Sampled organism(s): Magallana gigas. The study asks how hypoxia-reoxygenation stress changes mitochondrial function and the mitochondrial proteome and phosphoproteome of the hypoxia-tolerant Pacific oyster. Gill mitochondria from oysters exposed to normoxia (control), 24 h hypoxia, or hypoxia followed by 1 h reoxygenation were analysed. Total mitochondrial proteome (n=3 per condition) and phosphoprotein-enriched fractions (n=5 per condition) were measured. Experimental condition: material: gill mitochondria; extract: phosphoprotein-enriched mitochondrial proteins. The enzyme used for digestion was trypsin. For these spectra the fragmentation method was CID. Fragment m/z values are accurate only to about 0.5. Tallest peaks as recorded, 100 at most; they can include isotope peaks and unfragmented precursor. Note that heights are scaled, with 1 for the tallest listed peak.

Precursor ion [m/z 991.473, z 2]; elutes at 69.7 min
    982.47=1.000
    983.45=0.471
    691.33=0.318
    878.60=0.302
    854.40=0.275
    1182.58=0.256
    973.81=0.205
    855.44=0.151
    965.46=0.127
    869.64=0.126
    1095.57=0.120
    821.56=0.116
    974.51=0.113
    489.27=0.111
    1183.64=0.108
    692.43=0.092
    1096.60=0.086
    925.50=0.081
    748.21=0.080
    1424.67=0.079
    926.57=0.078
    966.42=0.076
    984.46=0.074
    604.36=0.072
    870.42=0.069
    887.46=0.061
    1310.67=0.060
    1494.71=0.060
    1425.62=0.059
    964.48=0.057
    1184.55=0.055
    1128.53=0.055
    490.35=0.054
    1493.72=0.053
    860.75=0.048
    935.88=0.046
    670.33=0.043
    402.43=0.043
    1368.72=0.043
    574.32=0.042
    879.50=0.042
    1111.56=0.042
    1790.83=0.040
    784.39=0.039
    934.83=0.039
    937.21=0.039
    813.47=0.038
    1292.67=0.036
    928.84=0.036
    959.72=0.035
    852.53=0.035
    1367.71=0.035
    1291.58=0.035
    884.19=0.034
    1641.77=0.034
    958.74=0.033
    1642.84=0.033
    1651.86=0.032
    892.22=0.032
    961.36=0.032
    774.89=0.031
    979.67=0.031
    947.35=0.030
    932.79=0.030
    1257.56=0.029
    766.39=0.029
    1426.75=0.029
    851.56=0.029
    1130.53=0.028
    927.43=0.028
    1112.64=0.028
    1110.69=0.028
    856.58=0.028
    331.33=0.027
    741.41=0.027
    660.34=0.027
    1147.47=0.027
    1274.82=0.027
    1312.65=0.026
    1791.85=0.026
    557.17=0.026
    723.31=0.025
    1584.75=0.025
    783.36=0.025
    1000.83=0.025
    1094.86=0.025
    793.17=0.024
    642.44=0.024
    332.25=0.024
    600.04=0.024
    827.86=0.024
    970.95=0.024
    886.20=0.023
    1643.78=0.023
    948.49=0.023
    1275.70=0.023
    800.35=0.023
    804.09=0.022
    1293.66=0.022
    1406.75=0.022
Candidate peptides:
1. ILNGC[Carbamidomethyl]GGQSIGAYSDSAGVR	high, 99%
Modifications: carbamidomethylation on C5
Molecular formula: C81H132N26O30S
Backbone bonds with an ion: 14 of 19
Peak assignments: 331.33 (y3); 489.27 (y5); 604.36 (y6); 691.33 (y7); 854.40 (y8); 925.50 (y9); 1095.57 (y11); 1182.58 (y12); 1310.67 (y13); 1367.71 (y14); 1424.67 (y15); 1584.75 (y16); 1641.77 (y17); 821.56 (y17^2); 878.60 (y18^2); 800.35 (b8); 887.46 (b9); 1128.53 (b12); 1291.58 (b13); 1493.72 (b15); 1651.86 (b17); 964.48 (y10-H2O); 965.46 (y10-NH3); 1292.67 (y13-H2O); 1406.75 (y15-H2O); 869.64 (y18-H2O^2); 783.36 (b8-NH3); 1111.56 (b12-NH3); 1790.83 (b19-NH3); 692.43 (y7 iso1); 855.44 (y8 iso1); 966.42 (y10-NH3 iso1); 1096.60 (y11 iso1); 1112.64 (b12-NH3 iso1); 1183.64 (y12 iso1); 1425.62 (y15 iso1); 1494.71 (b15 iso1); 1642.84 (y17 iso1); 1791.85 (b19-NH3 iso1)